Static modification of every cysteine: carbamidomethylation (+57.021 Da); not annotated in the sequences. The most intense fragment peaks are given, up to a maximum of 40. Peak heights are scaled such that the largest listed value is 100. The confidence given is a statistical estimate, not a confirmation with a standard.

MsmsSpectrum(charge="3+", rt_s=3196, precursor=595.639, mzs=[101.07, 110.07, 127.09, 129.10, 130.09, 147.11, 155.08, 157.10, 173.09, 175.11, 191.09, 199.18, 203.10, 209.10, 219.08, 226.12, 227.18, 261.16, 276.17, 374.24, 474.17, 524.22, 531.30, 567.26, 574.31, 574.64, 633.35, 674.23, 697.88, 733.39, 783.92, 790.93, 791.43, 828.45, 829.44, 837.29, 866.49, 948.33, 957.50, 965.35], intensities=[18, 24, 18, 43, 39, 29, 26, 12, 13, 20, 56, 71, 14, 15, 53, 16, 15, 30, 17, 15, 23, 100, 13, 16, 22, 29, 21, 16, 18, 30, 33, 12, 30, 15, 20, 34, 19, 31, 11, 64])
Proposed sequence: M(ox)ATAEAQSLHQQVLNK, 99%
PTMs: oxidation on M1
Molecular formula: C74H125N23O26S
Calculated monoisotopic mass: 1783.8887 Da
Share of listed intensity explained: 46%
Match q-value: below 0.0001
Source protein: Xin actin-binding repeat-containing protein 1 (XIRP1, Q702N8)
Residues: 1060-1075
Precursor neutral mass: 1783.895 Da
Residues whose order the peaks leave open: M1-A2, A6-L9, H10-V13
Fragment annotation: 147.11 is y1 +K | 261.16 is y2 +N | 374.24 is y3 +L | 866.49 is y7 | 633.35 is y11 2+ | 697.88 is y12 2+ +E | 733.39 is y13 2+ +A | 783.92 is y14 2+ +T | 219.08 is b2 +M(ox)A | 129.10 is y1-H2O | 130.09 is y1-NH3 | 155.08 is b2-CH4SO | 191.09 is a2 | 574.31 is p-CH4SO 3+ | 101.07 is immonium Q | 110.07 is immonium H | 574.64 is p-CH4SO 3+ M+1

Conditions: Sampled organism(s): Homo sapiens. Sample conditions: run type: pooled QC; method: Q Exactive HF-X, label-free data-dependent acquisition, unfractionated. Protease for the digest: trypsin. Fragmentation by HCD.